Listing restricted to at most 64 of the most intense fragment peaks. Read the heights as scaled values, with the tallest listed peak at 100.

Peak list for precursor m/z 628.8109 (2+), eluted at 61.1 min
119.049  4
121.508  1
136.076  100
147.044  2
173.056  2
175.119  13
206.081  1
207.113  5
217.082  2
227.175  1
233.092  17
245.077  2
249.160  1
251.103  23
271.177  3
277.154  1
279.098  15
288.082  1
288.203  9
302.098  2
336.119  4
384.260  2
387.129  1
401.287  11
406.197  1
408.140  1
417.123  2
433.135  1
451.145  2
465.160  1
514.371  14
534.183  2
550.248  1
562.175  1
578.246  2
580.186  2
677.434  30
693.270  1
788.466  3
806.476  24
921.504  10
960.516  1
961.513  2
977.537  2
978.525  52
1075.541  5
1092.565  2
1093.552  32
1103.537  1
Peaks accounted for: 175.119 [y1], 288.203 [y2], 401.287 [y3], 514.371 [y4], 677.434 [y5], 806.476 [y6], 921.504 [y7], 978.525 [y8], 1093.552 [y9], 279.098 [b2], 336.119 [b3], 451.145 [b4], 580.186 [b5], 271.177 [y2-NH3], 384.260 [y3-NH3], 788.466 [y6-H2O], 960.516 [y8-H2O], 1075.541 [y9-H2O], 433.135 [b4-H2O], 562.175 [b5-H2O], 251.103 [a2], 173.056 [internal DG], 217.082 [internal N(deam)E-CO], 227.175 [internal LI], 245.077 [internal N(deam)E], 249.160 [internal YL-CO], 277.154 [internal YL], 288.082 [internal DGN(deam)], 302.098 [internal GN(deam)E], 406.197 [internal EYL], 408.140 [internal N(deam)EY], 417.123 [internal DGN(deam)E], 465.160 [internal GN(deam)EY], 136.076 [imm Y], 961.513 [y8-H2O M+1]
Proposed sequence: YDGN(deam)EYLILR [99%]
Mods: deamidation on N4; Elemental formula: C57H85N13O19; Monoisotopic mass: 1255.6085 Da; Share of listed intensity explained: 90%; Cleavages seen: 9 of 9; Protein match: Co-chaperonin GroES (groES, A0A857DJ27)

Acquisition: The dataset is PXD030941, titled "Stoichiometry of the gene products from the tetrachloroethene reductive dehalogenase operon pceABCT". The sample derives from Dehalobacter restrictus. The proteins were cleaved with trypsin. The peptide ions were fragmented by HCD; the mass spectrometer was Orbitrap Exploris 480.